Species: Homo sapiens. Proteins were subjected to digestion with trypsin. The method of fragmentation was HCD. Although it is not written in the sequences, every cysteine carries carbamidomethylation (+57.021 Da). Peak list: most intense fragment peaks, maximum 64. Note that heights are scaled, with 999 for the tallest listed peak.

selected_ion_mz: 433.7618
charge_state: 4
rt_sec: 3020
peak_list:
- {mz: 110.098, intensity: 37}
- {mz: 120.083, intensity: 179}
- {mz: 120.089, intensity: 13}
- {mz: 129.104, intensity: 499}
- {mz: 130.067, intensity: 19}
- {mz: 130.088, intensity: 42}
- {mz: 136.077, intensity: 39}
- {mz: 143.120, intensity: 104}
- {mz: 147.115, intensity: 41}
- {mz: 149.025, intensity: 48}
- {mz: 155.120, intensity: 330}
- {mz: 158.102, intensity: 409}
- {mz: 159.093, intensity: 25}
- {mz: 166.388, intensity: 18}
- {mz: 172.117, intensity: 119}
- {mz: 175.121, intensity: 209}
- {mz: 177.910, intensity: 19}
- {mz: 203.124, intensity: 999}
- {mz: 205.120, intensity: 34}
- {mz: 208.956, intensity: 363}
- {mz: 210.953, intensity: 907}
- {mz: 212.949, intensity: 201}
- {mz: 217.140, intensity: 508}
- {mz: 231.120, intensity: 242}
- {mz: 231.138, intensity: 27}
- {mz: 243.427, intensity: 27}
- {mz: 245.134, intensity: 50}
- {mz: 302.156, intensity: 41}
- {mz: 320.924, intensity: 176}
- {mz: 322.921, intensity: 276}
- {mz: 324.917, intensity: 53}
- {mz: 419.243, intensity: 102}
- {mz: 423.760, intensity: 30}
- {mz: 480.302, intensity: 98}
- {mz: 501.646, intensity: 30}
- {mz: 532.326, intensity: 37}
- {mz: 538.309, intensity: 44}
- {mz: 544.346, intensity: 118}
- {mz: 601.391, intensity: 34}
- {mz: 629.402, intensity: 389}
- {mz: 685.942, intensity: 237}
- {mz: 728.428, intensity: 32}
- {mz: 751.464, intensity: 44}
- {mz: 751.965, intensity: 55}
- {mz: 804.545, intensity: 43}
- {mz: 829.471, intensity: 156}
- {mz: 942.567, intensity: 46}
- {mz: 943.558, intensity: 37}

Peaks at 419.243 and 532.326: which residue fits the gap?
Observed 113.083, residue mass 113.084, matched to leucine or isoleucine (L/I).

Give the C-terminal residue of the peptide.
Arginine (R)

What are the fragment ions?
120.083: imm(F) | 175.121: y1 | 203.124: a2 | 231.120: b2 | 302.156: int MLG | 419.243: y3 | 423.760: y7++ | 480.302: y8++ | 532.326: y4 | 544.346: y9++ | 629.402: y11++ | 685.942: y12++ | 728.428: y6-NH3 | 751.464: y13++ | 751.965: y13++ 13C | 829.471: y7-NH3 | 942.567: y8-NH3

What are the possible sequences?
MVMLGLKLTGRLPFR
Conf.: very high, 99%

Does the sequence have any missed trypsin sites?
2 in total, after K7 and R11.

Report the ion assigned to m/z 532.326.
Peak m/z 532.326 -> y4: the last 4 residues (LPFR), charge 1+.

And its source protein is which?
Valine--tRNA ligase (VARS1, P26640), residues 833 to 847.

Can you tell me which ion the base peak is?
m/z 203.124 = a2; the first 2 residues (MV), charge 1+, minus CO.